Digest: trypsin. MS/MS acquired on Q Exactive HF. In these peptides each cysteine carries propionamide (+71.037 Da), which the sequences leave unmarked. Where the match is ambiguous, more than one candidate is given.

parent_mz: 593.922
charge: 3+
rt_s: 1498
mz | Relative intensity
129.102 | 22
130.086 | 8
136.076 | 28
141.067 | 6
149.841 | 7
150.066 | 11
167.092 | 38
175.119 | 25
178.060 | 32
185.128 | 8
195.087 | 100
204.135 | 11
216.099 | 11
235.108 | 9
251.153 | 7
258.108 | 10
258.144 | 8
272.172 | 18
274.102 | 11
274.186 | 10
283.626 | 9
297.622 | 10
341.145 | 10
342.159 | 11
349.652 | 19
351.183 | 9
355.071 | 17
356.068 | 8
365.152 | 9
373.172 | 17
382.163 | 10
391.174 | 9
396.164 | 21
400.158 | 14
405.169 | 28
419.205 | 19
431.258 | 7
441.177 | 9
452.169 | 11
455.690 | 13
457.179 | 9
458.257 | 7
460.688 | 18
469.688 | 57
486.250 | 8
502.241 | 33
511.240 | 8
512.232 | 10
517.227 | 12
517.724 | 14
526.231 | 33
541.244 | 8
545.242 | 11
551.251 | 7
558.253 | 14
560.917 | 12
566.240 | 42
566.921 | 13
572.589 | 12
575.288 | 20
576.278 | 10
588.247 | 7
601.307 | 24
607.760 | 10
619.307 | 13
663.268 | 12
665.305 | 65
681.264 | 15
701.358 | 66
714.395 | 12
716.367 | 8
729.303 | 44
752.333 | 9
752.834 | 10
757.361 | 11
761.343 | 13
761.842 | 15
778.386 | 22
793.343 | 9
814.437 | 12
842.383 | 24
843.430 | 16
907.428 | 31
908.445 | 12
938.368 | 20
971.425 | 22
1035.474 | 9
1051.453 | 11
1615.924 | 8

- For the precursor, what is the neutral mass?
  Mass (neutral) 1778.744 Da, computed as (m/z − 1.00728) × 3.

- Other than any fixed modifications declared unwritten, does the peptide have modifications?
  Modified: yes (oxidation on M11 and oxidation on M12).

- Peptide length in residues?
  Length: 14 residues.

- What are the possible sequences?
  GHFDHSQELYM(+15.99)M(+15.99)PR - very high

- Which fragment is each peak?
  175.119 is y1, 272.172 is y2, 419.205 is y3, 566.240 is y4, 283.626 is y4^2, 729.303 is y5, 365.152 is y5^2, 842.383 is y6, 971.425 is y7, 793.343 is y12^2, 195.087 is b2, 342.159 is b3, 457.179 is b4, 297.622 is b5^2, 681.264 is b6, 341.145 is b6^2, 405.169 is b7^2, 938.368 is b8, 469.688 is b8^2, 1051.453 is b9, 526.231 is b9^2, 607.760 is b10^2, 502.241 is y4-CH4SO, 665.305 is y5-CH4SO, 778.386 is y6-CH4SO, 907.428 is y7-CH4SO, 541.244 is y8-H2O^2, 761.343 is y12-CH4SO^2, 663.268 is b6-H2O, 396.164 is b7-H2O^2, 460.688 is b8-H2O^2, 517.227 is b9-H2O^2, 517.724 is b9-NH3^2, 167.092 is a2, 572.589 is p-CH4SO^3, 588.247 is p-NH3^3, 216.099 is internal SQ, 258.108 is internal QE, 400.158 is internal HFD, 136.076 is imm(Y), 761.842 is y12-CH4SO^2 13C
Likely interfering peptide: SGEVLPPSASSR (2+, m/z 593.81): 274.102 is b3, 373.172 is b4, 486.250 is b5, 701.358 is y7, 814.437 is y8